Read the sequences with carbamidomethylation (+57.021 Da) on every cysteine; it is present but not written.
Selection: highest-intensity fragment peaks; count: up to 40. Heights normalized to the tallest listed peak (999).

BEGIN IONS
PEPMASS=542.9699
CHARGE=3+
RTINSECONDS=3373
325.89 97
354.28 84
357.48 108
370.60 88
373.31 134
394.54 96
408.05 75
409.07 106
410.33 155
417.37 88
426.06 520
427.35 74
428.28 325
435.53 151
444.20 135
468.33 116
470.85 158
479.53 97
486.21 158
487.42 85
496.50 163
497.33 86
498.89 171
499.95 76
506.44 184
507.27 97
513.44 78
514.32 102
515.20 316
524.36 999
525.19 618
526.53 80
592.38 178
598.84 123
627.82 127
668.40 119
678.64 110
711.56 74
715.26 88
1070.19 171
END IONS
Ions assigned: 373.31 [y3 +TPR], 444.20 [y4 +A], 715.26 [y13++], 592.38 [b11++], 627.82 [b12++ +A], 678.64 [b13++ +T], 435.53 [y8++ or b8++], 668.40 [y6-H2O or b6-H2O]
Ranked matches:
1. TPCLLTAIAELATPR: 90%
Chemical formula: C71H123N19O22S
Error: +4.2 ppm
Intensity explained: 15%
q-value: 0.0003
Organism: Anaerotignum neopropionicum
Observed mass: 1625.888 Da
Residues the ladder does not order: T1-P2, C3-L11, P14-R15

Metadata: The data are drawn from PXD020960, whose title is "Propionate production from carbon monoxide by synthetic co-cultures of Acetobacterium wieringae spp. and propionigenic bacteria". Species listed for the study: Acetobacterium wieringae and Anaerotignum neopropionicum DSM 3847. Experimental condition: strain: Acetobacterium wieringae strain JM + Anaerotignum neopropionicum DSM 3847; material: cell pellet; treatment: carbon monoxide with 20 mM acetate; medium: basal medium with 1 mM formate, 0.1 g/L yeast extract, 20 mM acetate, CO/N2/CO2 (50:30:20) headspace; time: day 4; extract: SDS lysate, in-gel trypsin digest; fraction: gel slice 1. enzyme=trypsin. Instrument: LTQ Orbitrap; fragmentation: CID. Fragment tolerance: 0.5 m/z.